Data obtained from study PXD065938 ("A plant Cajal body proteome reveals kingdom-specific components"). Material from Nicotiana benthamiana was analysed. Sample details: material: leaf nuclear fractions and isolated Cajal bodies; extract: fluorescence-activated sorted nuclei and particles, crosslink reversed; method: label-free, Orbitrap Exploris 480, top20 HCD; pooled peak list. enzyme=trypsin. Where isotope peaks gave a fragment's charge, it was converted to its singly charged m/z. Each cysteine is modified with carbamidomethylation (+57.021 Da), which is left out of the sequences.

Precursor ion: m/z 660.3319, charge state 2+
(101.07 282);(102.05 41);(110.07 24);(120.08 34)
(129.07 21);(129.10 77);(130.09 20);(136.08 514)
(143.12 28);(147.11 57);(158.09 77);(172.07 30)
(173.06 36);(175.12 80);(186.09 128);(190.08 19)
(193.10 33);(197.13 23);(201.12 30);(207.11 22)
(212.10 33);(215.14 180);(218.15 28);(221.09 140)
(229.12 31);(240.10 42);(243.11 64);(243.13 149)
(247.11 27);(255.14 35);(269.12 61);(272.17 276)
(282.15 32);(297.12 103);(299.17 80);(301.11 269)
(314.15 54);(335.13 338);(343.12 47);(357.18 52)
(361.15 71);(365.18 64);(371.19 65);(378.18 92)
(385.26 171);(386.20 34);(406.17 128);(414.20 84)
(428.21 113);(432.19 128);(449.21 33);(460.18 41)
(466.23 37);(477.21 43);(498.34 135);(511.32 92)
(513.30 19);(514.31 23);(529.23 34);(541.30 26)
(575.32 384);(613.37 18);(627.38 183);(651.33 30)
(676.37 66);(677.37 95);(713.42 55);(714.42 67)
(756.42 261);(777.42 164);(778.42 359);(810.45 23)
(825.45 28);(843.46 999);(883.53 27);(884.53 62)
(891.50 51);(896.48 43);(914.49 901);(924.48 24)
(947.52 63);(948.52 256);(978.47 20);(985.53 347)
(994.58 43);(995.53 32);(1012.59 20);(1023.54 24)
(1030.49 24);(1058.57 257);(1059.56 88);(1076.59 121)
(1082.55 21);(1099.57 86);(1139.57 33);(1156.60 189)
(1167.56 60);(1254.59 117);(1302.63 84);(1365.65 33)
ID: YGNAASEEILPR
Confidence in the match: 99%
Error: -1.9 ppm; Bond coverage: 11 of 11
Ions assigned: 843.46 = y7, 914.49 = y8, 136.08 = imm(Y), 985.53 = y9, 335.13 = b3, 272.17 = y2, 756.42 = y6, 1156.60 = y11, 627.38 = y5, 215.14 = int(EI-CO), 385.26 = y3, 243.13 = int(EI), 221.09 = b2, 498.34 = y4, 186.09 = int(NA), 406.17 = b4, 378.18 = a4, 1099.57 = y10, 175.12 = y1, 158.09 = y1-NH3, 243.11 = int(GNA), 314.15 = int(GNAA), 477.21 = b5, 896.48 = y8-H2O, 460.18 = b5-NH3, 102.05 = imm(E), 255.14 = y2-NH3, 1139.57 = y11-NH3, 193.10 = a2, 449.21 = a5, 172.07 = int(GN), 651.33 = prec-H2O++, 825.45 = y7-H2O, 1030.49 = b10-H2O, 1082.55 = y10-NH3